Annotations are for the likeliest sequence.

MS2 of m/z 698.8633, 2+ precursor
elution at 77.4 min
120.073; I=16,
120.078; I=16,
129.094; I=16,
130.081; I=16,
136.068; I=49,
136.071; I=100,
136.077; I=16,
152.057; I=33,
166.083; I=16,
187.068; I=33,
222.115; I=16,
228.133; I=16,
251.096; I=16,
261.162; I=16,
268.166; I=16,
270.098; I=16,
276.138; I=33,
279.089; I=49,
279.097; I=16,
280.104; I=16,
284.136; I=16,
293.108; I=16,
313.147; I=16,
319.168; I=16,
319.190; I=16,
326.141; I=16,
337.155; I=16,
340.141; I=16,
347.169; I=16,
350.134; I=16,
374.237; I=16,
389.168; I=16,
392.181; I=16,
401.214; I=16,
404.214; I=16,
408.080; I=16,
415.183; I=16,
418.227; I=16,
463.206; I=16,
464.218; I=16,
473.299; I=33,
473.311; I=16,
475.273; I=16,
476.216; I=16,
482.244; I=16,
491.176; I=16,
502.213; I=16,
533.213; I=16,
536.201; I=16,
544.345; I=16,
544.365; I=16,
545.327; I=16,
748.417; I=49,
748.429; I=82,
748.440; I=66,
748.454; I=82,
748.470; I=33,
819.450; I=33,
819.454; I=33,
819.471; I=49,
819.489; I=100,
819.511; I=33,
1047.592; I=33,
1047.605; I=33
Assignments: 374.237 = y4 | 473.311 = y5 +V | 544.345 = y6 +A | 748.440 = y8 +GF | 819.471 = y9 +A | 1047.592 = y11 +DL | 350.134 = b3 +GEY | 120.078 = imm. F | 136.077 = imm. Y
Likeliest peptide: GEYDLAGFAVGAVK (fairly high, 90%)
Mods: none
Chemical formula: C64H97N15O20
Precursor error: +6.2 ppm
Share of listed intensity explained: 15%
Backbone bonds with an ion: 6 of 13
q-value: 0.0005
Organism: Chlamydomonas reinhardtii
Neutral mass: 1395.712 Da

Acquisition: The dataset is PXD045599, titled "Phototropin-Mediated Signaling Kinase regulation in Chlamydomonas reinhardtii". Source organism: Chlamydomonas reinhardtii. The proteins were cleaved with trypsin. Instrument used: TripleTOF 5600.